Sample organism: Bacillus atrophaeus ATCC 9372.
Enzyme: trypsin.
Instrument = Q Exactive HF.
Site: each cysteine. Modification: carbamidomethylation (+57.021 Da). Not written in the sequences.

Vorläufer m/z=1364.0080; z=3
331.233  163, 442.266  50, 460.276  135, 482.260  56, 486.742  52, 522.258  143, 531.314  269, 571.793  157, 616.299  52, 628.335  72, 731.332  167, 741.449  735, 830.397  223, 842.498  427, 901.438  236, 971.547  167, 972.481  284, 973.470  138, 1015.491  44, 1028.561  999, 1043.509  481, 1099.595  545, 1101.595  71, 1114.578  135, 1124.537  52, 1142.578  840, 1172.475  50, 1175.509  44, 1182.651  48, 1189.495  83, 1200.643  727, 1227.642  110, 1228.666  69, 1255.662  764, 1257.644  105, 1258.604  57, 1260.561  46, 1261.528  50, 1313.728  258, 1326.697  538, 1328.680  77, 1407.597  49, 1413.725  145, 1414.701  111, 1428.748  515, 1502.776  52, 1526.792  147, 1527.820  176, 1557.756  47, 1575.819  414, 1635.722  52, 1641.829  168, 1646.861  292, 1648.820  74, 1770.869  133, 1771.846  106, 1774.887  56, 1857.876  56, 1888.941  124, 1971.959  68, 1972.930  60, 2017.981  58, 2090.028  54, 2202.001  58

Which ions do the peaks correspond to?
y3 +ALK = 331.23; y4 +E = 460.28; y5 +A = 531.31; y7 +PI = 741.45; y8 +T = 842.50; y9 +E = 971.55; y10 +G = 1028.56; y11 +A = 1099.60; y12 +T = 1200.64; y13 +L = 1313.73; y14 +D = 1428.75; y15 +F = 1575.82; y16 +A = 1646.86; y18 +NQ = 1888.94; y19 +E = 2017.98; b6 = 616.30; b7 +D = 731.33; b8 +V = 830.40; b9 +A = 901.44; b10 +A = 972.48; b10²⁺ = 486.74; b11 +A = 1043.51; b11²⁺ = 522.26; b12 +V = 1142.58; b12²⁺ = 571.79; b13 +I = 1255.66; b13²⁺ = 628.34; b14 +A = 1326.70; b15 +S = 1413.73; b17 +LD = 1641.83; b18 +E = 1770.87; b20 +SN = 1971.96; y4-H2O = 442.27; b35-NH3²⁺ = 1771.85; a12 = 1114.58; internal PIAEA = 482.26

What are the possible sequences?
GSISRDDVAAAVIASLDESNTENQAFDLTAGETPIAEALK, 99%

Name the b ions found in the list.
b6, b7, b8, b9, b10, b11, b12, b13, b14, b15, b17, b18 and b20.

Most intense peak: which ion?
Identity of m/z 1028.561: y10 - the last 10 residues (GETPIAEALK), charge 1+.